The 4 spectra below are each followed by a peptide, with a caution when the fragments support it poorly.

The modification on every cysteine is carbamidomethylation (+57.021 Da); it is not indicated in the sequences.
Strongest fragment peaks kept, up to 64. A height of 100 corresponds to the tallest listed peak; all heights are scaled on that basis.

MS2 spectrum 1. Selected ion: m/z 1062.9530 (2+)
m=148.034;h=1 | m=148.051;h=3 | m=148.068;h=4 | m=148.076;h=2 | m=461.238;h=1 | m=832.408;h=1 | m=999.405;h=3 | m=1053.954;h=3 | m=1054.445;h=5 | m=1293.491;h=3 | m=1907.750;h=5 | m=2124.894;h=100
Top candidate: KGTGDCSDEEVDGKADGADAK
Confidence: 0.60
Could also be: none
Fragment annotation: 461.238 [y5], 832.408 [y9], 1053.954 [parent-H2O^2], 1054.445 [parent-NH3^2], 1293.491 [b12], 1907.750 [b19], 2124.894 [parent]

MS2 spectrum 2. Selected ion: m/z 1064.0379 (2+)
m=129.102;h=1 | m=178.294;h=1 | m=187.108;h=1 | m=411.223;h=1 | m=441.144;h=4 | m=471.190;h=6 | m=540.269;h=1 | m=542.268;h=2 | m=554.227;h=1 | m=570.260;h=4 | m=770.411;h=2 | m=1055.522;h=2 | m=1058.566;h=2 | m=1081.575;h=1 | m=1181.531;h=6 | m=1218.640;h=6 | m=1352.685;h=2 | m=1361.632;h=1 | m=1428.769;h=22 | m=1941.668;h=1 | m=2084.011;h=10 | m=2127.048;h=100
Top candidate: [Gln->pyro-Glu]-QLMDVEPIHSDILLETYK
Confidence: 0.90
Could also be: none
Precursor error: +0.3 ppm
Fragment annotation: 129.102 [y1-H2O], 411.223 [y3], 471.190 [b4], 540.269 [y4], 542.268 [a5], 570.260 [b5], 770.411 [y13-H2O^2], 1055.522 [parent-NH3^2], 1081.575 [y9], 1218.640 [y10], 1361.632 [b12], 1428.769 [y12]

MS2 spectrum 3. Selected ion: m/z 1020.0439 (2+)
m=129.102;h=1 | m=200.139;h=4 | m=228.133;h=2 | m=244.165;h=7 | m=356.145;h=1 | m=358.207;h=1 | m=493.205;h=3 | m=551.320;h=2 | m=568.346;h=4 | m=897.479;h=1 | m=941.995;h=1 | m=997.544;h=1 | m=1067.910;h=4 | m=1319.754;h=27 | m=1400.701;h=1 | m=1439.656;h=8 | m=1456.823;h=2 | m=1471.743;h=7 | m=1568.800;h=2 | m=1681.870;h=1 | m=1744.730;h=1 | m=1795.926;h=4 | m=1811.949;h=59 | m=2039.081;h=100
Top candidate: QVKLVNIRNDDITDGNPK
Confidence: 0.60
Could also be: none
Fragment annotation: 129.102 [y1-H2O], 200.139 [a2], 228.133 [b2], 244.165 [y2], 358.207 [y3], 897.479 [y16-H2O^2], 1681.870 [b15], 1795.926 [b16], 1811.949 [y16], 2039.081 [parent]

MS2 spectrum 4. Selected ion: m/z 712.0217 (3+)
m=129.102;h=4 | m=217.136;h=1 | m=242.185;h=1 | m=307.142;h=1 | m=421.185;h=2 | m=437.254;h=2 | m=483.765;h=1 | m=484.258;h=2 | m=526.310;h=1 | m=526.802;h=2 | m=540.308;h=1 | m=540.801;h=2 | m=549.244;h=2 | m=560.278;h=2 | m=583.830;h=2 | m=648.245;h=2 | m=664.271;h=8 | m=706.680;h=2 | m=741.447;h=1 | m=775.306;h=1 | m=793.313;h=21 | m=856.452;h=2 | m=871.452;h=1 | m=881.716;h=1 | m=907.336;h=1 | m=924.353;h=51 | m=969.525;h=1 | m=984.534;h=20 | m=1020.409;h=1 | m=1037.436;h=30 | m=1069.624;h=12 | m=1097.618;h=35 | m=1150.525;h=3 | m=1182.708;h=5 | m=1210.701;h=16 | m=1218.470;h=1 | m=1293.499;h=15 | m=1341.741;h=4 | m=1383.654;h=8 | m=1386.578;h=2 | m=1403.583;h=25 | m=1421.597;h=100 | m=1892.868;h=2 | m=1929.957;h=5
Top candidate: LKKLEEDQIIMEDQNCK
Confidence: 0.99
Could also be: none
Precursor error: -0.6 ppm
Fragment annotation: 129.102 [y1-H2O], 242.185 [b2], 307.142 [y2], 421.185 [y3], 483.765 [b8-H2O^2], 484.258 [b8-NH3^2], 540.308 [b9-H2O^2], 540.801 [b9-NH3^2], 549.244 [y4], 664.271 [y5], 741.447 [b6], 775.306 [y6-H2O], 793.313 [y6], 924.353 [y7], 984.534 [b8], 1020.409 [y8-NH3], 1037.436 [y8], 1069.624 [a9], 1097.618 [b9], 1150.525 [y9], 1182.708 [a10], 1210.701 [b10], 1341.741 [b11], 1892.868 [y15]

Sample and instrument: The sample was obtained from Mus musculus. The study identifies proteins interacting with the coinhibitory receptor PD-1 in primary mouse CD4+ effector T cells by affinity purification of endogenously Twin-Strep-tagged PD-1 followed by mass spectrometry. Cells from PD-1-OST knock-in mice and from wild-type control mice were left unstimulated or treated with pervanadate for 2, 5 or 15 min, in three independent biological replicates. The protease used was trypsin. Measurements were performed with Orbitrap Fusion Lumos as the instrument. Peaks come from MaxQuant's processed lists, in which most multiply charged fragments are given as 1+.